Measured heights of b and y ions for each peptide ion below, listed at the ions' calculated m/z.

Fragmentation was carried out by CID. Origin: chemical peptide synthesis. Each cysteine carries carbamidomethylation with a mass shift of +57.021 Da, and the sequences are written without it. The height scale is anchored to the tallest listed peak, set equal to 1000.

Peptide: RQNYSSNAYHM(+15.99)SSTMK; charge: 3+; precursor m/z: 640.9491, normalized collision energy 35
419.183 (375) [y7++]
461.212 (750) [b8++]
500.715 (375) [y8++]
536.234 (250) [y9++]
553.265 (375) [y5]
562.273 (125) [b4]
593.255 (125) [y10++]
611.273 (750) [b10++]
684.791 (250) [b11++]
700.300 (625) [y6]
728.307 (250) [b12++]
736.337 (250) [b6]
771.823 (250) [b13++]
822.347 (375) [b14++]
837.359 (1000) [y7]
850.380 (375) [b7]
887.867 (500) [b15++]
921.417 (875) [b8]
1000.423 (250) [y8]
1084.481 (750) [b9]

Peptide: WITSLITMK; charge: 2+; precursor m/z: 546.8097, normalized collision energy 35
300.171 (220) [b2]
303.188 (10) [y5++]
379.201 (60) [y3]
401.218 (40) [b3]
492.285 (50) [y4]
601.334 (20) [b5]
605.369 (20) [y5]
692.401 (80) [y6]
714.419 (20) [b6]
793.449 (1000) [y7]
906.533 (30) [y8]

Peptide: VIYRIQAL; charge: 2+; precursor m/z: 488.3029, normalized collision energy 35
203.139 (210) [y2]
213.160 (280) [b2]
300.695 (10) [y5++]
331.198 (60) [y3]
376.223 (20) [b3]
382.227 (10) [y6++]
387.237 (70) [b6++]
422.756 (560) [b7++]
438.769 (40) [y7++]
444.282 (50) [y4]
532.324 (70) [b4]
600.383 (60) [y5]
645.408 (110) [b5]
763.446 (1000) [y6]
773.467 (440) [b6]
844.504 (160) [b7]
876.530 (20) [y7]

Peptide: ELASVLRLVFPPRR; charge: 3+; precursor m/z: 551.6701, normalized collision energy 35
175.119 (172) [y1]
243.134 (86) [b2]
263.166 (441) [y4++]
314.171 (43) [b3]
331.220 (32) [y2]
336.701 (290) [y5++]
385.232 (43) [b7++]
386.235 (32) [y6++]
401.203 (43) [b4]
428.273 (237) [y3]
441.774 (75) [b8++]
442.777 (65) [y7++]
491.308 (54) [b9++]
500.271 (75) [b5]
520.827 (108) [y8++]
525.326 (1000) [y4]
564.842 (21) [b10++]
577.369 (161) [y9++]
613.356 (43) [b6]
626.904 (258) [y10++]
661.895 (312) [b12++]
670.420 (452) [y11++]
672.394 (376) [y5]
705.938 (946) [y12++]
739.946 (247) [b13++]
762.480 (118) [y13++]
769.457 (54) [b7]
771.462 (43) [y6]
882.541 (118) [b8]
884.547 (21) [y7]
981.609 (118) [b9]
1128.678 (118) [b10]

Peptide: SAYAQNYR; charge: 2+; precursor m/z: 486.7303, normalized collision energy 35
159.076 (40) [b2]
175.119 (20) [y1]
322.140 (140) [b3]
338.182 (50) [y2]
393.177 (100) [b4]
407.696 (1000) [y6++]
443.214 (30) [y7++]
452.225 (130) [y3]
521.235 (30) [b5]
580.284 (250) [y4]
635.278 (20) [b6]
651.321 (330) [y5]
798.342 (20) [b7]
814.384 (210) [y6]